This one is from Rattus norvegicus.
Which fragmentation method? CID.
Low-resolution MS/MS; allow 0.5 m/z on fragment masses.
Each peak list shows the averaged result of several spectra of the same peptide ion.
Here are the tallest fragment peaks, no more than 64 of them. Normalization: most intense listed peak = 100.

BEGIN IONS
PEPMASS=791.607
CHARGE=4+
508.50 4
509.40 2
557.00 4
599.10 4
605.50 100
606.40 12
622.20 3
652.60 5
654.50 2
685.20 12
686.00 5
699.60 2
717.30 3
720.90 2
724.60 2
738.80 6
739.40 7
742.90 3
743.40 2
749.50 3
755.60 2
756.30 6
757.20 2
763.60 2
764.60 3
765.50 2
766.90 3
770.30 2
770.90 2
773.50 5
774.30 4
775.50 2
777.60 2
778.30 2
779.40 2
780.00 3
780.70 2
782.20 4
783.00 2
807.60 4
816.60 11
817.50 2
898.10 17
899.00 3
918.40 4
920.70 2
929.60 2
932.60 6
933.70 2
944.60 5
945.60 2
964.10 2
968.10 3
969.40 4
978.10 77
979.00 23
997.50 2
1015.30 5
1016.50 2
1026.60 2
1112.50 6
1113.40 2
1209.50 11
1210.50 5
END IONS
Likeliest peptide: TLTHEHLTMAFDSFYC[Carbamidomethyl]PPPPC[Carbamidomethyl]QEAASR
Confidence in the match: 0.99
Modified residues: carbamidomethylation on C16 and carbamidomethylation on C21 | Elemental formula: C138H203N37O43S3 | Calculated monoisotopic mass: 3162.3998 Da | Matched intensity: 56% | Bonds covered: 5 of 26 | Protein match: N-acetyltaurine hydrolase (Pter, Q63530) | Taxon: Rattus norvegicus
Labelled peaks:
ion	m/z
y11(2+)	605.50
b16(2+)	978.10
b15(2+)	898.10
y12(2+)	685.20
y11	1209.50
b14(2+)	816.60
y10	1112.50
y11+i	1210.50
y8	918.40
y13(2+)	766.90
y10+i	1113.40